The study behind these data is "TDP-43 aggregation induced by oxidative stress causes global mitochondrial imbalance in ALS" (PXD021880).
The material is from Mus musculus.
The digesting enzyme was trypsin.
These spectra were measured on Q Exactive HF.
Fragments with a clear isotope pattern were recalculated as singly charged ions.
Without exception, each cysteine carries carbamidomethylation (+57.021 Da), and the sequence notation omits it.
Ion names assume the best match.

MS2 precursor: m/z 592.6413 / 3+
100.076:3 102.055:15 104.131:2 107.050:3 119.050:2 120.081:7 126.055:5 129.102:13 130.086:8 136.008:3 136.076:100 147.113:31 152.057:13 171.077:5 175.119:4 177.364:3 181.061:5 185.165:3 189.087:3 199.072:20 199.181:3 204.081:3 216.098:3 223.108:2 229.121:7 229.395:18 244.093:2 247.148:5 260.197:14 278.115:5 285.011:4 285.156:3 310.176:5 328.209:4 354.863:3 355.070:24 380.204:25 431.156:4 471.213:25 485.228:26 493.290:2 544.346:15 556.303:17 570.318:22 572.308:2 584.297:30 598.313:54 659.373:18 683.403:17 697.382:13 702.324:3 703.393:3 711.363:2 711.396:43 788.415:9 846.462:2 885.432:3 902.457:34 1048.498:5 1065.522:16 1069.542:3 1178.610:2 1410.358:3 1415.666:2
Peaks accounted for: imm Y at 136.076, b5 at 598.313, b6 at 711.396, y8 at 902.457, y1 at 147.113, b4 at 485.228, a5 at 570.318, y6 at 659.373, a6 at 683.403, y9 at 1065.522, imm E at 102.055, y5 at 544.346, y2 at 260.197, y1-H2O at 129.102, y7 at 788.415, y1-NH3 at 130.086, internal YN at 278.115, y9-NH3 at 1048.498, internal NGI at 285.156, y8-NH3 at 885.432, internal NE-CO at 216.098, b12^2+ at 702.324, internal NE at 244.093, y10 at 1178.610
Candidate: R[+14.0157]GPCIIYNEDNGIIK [0.85]
Formula: C77H126N22O24S; Matched intensity: 61%; Bonds covered: 10 of 14; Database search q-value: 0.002; Protein's organism: Mus musculus